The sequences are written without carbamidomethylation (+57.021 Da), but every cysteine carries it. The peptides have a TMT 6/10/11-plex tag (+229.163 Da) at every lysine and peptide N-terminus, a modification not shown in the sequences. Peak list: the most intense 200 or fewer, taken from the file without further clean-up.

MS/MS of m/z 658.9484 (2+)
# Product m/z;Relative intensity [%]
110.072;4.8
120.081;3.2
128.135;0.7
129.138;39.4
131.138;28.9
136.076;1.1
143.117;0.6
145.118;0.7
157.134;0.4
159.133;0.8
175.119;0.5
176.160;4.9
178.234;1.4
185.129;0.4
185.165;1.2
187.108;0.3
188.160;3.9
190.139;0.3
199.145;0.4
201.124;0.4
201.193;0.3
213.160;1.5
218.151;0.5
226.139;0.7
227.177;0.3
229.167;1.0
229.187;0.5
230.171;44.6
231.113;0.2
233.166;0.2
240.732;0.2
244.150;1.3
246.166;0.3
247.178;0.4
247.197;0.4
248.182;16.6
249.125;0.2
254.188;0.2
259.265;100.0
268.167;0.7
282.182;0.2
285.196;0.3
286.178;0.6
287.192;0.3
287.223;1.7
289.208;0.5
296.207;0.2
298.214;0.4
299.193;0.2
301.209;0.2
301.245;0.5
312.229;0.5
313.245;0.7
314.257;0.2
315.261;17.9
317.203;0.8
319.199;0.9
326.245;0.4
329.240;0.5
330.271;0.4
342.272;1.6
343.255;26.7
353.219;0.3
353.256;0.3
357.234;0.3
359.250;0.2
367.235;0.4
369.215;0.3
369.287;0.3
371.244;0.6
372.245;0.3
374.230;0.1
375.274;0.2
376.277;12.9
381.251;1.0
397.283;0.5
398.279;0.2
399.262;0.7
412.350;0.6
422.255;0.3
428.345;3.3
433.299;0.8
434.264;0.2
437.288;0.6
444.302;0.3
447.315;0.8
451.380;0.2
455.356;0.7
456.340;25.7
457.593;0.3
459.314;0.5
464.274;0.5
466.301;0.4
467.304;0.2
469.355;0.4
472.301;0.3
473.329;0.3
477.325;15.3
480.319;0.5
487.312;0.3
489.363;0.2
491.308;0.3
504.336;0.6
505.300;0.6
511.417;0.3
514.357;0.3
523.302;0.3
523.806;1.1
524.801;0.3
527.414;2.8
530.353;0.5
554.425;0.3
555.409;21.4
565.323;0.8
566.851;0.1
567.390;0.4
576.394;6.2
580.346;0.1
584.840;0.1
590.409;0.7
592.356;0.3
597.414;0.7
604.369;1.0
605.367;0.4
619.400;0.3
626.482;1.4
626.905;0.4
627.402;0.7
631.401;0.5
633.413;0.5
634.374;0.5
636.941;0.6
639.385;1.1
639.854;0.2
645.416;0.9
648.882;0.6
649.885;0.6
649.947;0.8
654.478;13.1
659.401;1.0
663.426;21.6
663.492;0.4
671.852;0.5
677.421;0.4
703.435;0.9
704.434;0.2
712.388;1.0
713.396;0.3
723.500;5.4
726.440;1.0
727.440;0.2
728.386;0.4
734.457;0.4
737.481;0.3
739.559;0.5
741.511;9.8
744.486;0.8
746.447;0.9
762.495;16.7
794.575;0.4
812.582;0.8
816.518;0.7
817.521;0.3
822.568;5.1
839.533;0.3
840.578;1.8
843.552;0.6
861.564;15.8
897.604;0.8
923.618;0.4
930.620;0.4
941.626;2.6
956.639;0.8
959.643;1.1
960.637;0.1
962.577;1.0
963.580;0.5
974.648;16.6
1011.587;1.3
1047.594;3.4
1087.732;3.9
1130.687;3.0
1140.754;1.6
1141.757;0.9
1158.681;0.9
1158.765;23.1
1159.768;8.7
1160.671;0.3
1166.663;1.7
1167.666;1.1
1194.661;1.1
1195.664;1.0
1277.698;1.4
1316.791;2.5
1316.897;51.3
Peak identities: 376.277 = y1; 477.325 = y2; 576.394 = y3; 663.426 = y4; 762.495 = y5; 861.564 = y6; 974.648 = y7; 343.255 = b1; 456.340 = b2; 555.409 = b3; 654.478 = b4; 741.511 = b5; 840.578 = b6; 941.626 = b7; 359.250 = y1-NH3; 459.314 = y2-H2O; 645.416 = y4-H2O; 744.486 = y5-H2O; 843.552 = y6-H2O; 956.639 = y7-H2O; 723.500 = b5-H2O; 822.568 = b6-H2O; 923.618 = b7-H2O; 315.261 = a1; 428.345 = a2; 527.414 = a3; 626.482 = a4; 812.582 = a6; 649.947 = parent-H2O(2+); 1316.897 = parent; 185.165 = internal IV-CO; 187.108 = internal VS; 199.145 = internal VV; 201.124 = internal VT; 213.160 = internal IV; 268.167 = internal VVS-H2O; 286.178 = internal VVS; 312.229 = internal IVV; 399.262 = internal IVVS; 230.171 = whole tag; 128.135 = reporter ion; 129.138 = reporter ion; 131.138 = reporter ion
Putative peptide: IIVVSVTK [99%]
Elemental formula: C56[13C]8H115N11[15N]2O15
Calculated mass: 1315.8845 Da
Error: -1.7 ppm
Bonds covered: 7 of 7
Species: Bacillus subtilis
Precursor neutral mass: 1315.882 Da
Stretches of unproven order: none

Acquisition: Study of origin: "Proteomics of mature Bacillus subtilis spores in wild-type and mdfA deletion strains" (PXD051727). Species sampled: Bacillus subtilis PY79. Recorded for this sample: strain: PY79; material: mature spores; extract: high pH reversed-phase peptide fraction; fraction: 8. The protein sample was treated with trypsin for digestion. Spectra were acquired on Orbitrap Fusion.